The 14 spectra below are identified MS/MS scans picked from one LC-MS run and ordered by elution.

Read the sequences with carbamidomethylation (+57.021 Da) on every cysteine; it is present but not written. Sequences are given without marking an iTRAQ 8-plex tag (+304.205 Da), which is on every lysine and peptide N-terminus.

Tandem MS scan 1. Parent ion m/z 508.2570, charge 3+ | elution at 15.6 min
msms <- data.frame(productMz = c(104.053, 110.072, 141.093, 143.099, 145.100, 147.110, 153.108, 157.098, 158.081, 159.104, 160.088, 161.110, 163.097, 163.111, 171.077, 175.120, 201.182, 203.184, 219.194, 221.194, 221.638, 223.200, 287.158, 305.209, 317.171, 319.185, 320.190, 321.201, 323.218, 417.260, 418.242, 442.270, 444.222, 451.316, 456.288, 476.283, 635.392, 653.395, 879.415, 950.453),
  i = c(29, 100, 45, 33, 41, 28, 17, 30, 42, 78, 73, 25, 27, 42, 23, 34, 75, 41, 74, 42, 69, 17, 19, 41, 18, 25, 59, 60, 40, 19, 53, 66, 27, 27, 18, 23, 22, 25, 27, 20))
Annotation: y1 (175.120) | y4 (476.283) | y9 (879.415) | y10 (950.453) | b1 (442.270) | b1^2 (221.638) | b2^2 (287.158) | imm(M) (104.053) | imm(H) (110.072)
ID: HMASGSGDTTVR [0.90]

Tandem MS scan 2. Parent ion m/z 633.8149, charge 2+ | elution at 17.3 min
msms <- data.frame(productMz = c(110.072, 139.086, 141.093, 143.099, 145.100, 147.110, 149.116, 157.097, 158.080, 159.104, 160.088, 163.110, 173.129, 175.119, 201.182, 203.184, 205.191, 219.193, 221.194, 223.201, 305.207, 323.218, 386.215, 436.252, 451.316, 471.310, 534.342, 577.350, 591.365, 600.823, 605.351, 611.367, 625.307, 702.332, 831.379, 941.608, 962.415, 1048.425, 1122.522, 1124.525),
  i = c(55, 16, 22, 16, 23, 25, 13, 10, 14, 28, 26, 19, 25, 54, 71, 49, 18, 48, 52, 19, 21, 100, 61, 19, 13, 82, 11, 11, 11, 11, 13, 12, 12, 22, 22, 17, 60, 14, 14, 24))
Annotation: y1 (175.119) | y6 (702.332) | y7 (831.379) | b1 (436.252) | precursor-NH3^2 (625.307) | imm(H) (110.072)
ID: MEGTHTMR [0.90]

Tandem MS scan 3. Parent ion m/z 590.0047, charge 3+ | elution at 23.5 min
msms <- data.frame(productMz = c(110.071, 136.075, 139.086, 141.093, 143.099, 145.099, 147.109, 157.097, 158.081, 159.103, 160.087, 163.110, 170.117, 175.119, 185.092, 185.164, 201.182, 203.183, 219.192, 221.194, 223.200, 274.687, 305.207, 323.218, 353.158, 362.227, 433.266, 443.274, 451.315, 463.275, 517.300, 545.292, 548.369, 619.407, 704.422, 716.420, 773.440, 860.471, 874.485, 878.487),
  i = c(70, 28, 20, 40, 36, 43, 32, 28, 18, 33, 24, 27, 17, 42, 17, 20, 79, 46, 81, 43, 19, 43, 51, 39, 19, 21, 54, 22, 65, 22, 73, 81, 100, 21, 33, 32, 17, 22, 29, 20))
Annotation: y1 (451.315) | y2 (548.369) | y2^2 (274.687) | b1 (433.266) | b4 (704.422) | b6 (878.487) | b5-H2O (773.440) | b6-H2O (860.471)
ID: QTGISSPSGTPK [0.90]

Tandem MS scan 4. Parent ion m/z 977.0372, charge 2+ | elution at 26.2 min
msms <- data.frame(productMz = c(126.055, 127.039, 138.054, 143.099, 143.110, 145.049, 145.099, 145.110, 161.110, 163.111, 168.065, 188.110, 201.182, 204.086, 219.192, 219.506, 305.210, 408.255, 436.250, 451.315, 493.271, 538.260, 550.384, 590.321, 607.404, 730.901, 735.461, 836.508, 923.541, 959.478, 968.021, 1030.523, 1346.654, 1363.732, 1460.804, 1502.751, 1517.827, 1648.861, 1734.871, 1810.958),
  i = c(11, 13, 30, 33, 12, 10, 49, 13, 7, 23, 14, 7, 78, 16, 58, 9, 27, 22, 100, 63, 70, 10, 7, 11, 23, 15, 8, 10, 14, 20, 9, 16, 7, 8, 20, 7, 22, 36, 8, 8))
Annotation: y1 (451.315) | y2 (550.384) | y3 (607.404) | y4 (735.461) | y5 (836.508) | y6 (923.541) | y12 (1363.732) | y13 (1460.804) | y13^2 (730.901) | y14 (1517.827) | b1 (436.250) | b2 (493.271) | b3 (590.321) | b8 (959.478) | b9 (1030.523) | b12 (1346.654) | b14 (1502.751) | a1 (408.255) | precursor-H2O^2 (968.021) | cleaved tag (305.210)
ID: MGPPSGGAASTQGVK [0.99]

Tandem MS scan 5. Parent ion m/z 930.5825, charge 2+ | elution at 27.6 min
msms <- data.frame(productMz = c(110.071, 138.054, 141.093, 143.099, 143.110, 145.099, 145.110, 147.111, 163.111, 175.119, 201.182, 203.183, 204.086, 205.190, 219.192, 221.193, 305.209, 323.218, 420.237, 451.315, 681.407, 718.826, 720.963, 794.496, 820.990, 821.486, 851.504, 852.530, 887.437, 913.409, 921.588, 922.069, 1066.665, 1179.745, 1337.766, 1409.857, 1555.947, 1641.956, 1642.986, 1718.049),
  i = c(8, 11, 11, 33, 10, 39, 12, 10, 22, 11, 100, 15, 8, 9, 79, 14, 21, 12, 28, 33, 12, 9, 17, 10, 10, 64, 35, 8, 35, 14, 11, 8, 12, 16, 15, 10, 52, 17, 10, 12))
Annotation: y1 (451.315) | y3 (681.407) | y4 (794.496) | y7^2 (720.963) | b1 (420.237) | b2 (852.530) | b4 (1066.665) | b5 (1179.745) | b7 (1409.857) | precursor-H2O^2 (921.588) | precursor-NH3^2 (922.069) | cleaved tag (305.209)
ID: DKTIITEK [0.98]

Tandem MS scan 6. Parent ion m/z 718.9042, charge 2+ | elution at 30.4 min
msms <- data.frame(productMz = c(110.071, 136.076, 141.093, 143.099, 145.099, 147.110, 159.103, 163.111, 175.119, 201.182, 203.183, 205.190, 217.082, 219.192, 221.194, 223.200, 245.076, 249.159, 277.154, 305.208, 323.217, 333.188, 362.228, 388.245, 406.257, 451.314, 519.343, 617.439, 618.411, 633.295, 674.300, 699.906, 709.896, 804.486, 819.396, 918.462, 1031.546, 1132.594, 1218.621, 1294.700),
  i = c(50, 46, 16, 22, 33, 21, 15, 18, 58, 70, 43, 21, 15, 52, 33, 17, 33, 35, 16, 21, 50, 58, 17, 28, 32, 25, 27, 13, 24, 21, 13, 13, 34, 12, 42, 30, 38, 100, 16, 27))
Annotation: y1 (175.119) | y3 (333.188) | y6 (633.295) | y8 (819.396) | y9 (918.462) | y10 (1031.546) | b1 (406.257) | b2 (519.343) | b3 (618.411) | precursor-H2O^2 (709.896)
ID: TLVSVGQDASR [0.99]

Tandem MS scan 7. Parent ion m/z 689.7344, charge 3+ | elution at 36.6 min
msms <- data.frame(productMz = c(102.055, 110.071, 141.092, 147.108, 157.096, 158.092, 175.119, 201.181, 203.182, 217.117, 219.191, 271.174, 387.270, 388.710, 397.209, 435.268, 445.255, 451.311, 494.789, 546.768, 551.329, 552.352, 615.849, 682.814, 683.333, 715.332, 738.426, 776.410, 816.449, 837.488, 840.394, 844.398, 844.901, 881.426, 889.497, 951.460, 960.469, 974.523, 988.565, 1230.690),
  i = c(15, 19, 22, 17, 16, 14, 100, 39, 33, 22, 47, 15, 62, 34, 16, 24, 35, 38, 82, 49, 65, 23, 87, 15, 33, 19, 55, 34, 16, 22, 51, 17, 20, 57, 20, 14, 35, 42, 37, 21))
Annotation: y1 (451.311) | y2 (552.352) | y4 (738.426) | y5 (837.488) | b4 (776.410) | b4^2 (388.710) | b5 (889.497) | b5^2 (445.255) | b6 (988.565) | b6^2 (494.789) | b7^2 (551.329) | b8 (1230.690) | b8^2 (615.849) | imm(E) (102.055)
ID: REGEIVLEVGETK [0.99]

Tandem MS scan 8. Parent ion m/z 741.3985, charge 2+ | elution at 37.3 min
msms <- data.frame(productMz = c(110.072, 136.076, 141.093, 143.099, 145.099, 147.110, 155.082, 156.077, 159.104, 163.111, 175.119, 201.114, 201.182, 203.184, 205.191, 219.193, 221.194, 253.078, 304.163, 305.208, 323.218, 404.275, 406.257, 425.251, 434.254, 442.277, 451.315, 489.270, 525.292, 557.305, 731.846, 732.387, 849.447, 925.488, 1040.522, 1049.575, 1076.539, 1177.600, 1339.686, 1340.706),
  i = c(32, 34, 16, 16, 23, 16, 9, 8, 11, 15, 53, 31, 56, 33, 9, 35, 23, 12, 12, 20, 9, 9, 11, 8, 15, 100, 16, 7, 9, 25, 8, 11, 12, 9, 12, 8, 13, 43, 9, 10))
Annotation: y1 (175.119) | y4 (442.277) | y5 (557.305) | y10 (1076.539) | b1 (406.257) | b6 (925.488) | b7 (1040.522) | y4-NH3 (425.251) | precursor-H2O^2 (732.387)
ID: TGFTVDDGPLR [0.90]

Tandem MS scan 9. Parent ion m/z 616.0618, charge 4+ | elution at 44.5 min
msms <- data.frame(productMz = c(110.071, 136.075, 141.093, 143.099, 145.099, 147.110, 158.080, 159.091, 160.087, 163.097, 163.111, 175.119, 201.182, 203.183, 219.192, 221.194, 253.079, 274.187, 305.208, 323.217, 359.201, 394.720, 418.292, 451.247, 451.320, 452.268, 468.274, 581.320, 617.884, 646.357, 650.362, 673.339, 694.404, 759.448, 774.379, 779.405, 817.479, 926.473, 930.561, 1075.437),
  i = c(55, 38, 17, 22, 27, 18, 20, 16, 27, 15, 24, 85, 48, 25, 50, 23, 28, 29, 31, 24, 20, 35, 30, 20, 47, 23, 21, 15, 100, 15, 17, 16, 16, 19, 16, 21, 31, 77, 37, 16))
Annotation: y1 (175.119) | y10 (1075.437) | b3 (646.357) | b4^2 (359.201) | b5^2 (394.720) | imm(H) (110.071)
ID: FGHAAIFPLQPSCEGPTGDR [0.90]

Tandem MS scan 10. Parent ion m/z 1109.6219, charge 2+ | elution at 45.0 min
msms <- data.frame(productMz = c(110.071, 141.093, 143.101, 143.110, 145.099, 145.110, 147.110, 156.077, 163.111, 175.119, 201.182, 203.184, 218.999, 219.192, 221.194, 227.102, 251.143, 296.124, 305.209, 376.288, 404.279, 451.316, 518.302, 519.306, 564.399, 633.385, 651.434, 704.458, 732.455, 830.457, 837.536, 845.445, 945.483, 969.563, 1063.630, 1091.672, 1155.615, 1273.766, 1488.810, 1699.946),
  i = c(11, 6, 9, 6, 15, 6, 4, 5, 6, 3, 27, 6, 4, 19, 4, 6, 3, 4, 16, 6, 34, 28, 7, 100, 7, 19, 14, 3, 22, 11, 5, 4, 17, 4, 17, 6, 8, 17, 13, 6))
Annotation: y1 (451.316) | y2 (564.399) | y3 (651.434) | y5 (837.536) | y7 (1063.630) | y9 (1273.766) | y13 (1699.946) | b1 (404.279) | b2 (519.306) | b5 (830.457) | b6 (945.483) | b8 (1155.615) | a1 (376.288) | internal-PE (227.102)
ID: VDPVDDPLPESVSLK [0.99]

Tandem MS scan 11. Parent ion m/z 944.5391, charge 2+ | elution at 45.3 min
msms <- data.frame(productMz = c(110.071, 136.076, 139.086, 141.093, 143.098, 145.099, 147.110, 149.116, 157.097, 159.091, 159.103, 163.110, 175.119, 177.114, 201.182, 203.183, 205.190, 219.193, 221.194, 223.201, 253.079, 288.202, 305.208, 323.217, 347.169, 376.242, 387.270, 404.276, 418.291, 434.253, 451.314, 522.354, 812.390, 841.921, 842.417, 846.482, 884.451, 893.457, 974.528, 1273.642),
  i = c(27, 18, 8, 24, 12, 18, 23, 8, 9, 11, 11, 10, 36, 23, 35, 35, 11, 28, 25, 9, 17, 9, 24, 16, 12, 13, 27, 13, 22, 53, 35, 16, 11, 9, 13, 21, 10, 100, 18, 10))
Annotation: y1 (451.314) | y2 (522.354) | b1 (434.253) | imm(Y) (136.076)
ID: EPFPTIYVDAK [0.90]

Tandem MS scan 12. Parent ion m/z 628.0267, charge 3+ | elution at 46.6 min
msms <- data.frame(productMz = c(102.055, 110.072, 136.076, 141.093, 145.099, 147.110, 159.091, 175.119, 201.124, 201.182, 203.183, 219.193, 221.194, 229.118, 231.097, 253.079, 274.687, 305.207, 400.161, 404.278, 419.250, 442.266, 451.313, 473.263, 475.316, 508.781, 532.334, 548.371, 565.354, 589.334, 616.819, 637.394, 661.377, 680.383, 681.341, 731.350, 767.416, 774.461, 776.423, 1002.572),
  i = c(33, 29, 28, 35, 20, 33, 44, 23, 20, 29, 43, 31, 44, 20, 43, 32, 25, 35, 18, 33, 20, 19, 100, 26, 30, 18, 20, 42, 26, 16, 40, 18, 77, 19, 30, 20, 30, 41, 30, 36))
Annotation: y1 (451.313) | y2 (565.354) | y3 (680.383) | y4 (767.416) | b1 (419.250) | b2 (532.334) | b3 (661.377) | b4 (774.461) | b6 (1002.572) | imm(E) (102.055) | cleaved tag (305.207)
ID: NLEILDLSDNK [0.99]

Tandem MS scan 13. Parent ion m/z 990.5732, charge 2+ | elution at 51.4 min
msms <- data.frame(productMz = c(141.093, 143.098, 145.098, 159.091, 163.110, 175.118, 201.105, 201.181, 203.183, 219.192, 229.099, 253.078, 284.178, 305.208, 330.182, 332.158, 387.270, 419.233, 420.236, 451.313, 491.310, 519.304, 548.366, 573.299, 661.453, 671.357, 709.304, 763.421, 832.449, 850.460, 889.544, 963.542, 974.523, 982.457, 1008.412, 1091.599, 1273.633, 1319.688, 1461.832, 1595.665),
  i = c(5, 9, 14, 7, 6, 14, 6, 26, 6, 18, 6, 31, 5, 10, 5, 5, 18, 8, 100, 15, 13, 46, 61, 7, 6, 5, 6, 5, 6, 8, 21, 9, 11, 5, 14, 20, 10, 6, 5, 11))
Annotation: y1 (451.313) | y2 (548.366) | y3 (661.453) | y5 (889.544) | y10 (1461.832) | b1 (420.236) | b2 (519.304) | b4 (763.421) | b5 (850.460) | b6 (963.542) | b7 (1091.599) | b9 (1319.688) | b5-H2O (832.449) | a2 (491.310) | internal-PM-CO (201.105) | internal-PM (229.099) | internal-PFS (332.158) | internal-PFSLQ (573.299) | cleaved tag (305.208)
ID: DVPFSLQPMLPK [0.99]

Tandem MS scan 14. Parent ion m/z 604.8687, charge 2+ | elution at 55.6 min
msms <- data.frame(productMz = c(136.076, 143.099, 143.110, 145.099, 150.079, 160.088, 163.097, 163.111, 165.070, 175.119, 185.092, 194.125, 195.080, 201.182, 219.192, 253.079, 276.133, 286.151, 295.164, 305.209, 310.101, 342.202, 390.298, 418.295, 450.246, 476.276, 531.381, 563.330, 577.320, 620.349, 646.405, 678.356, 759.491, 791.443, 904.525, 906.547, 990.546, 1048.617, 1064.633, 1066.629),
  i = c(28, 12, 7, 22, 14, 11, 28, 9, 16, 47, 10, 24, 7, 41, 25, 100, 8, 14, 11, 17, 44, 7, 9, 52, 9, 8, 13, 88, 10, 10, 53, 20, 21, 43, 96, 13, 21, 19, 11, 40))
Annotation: y1 (175.119) | y3 (450.246) | y4 (563.330) | y5 (678.356) | y6 (791.443) | b1 (418.295) | b2 (531.381) | b3 (646.405) | b4 (759.491) | y2-NH3 (286.151) | a1 (390.298) | internal-LDL (342.202)
ID: LLDLFQR [0.90]; IIDLFQR [0.10]

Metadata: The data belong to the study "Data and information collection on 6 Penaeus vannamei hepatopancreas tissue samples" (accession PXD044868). The sample material stems from Penaeus vannamei. Hepatopancreas protein extraction, iTRAQ labelling of pooled subgroups (3 per group), LC-MS/MS on a Q Exactive HF. Recorded for this sample: material: hepatopancreas; treatment: white spot syndrome virus infection; time: 12 h post infection. Peptides were generated by digestion with trypsin. Source instrument: Q Exactive HF.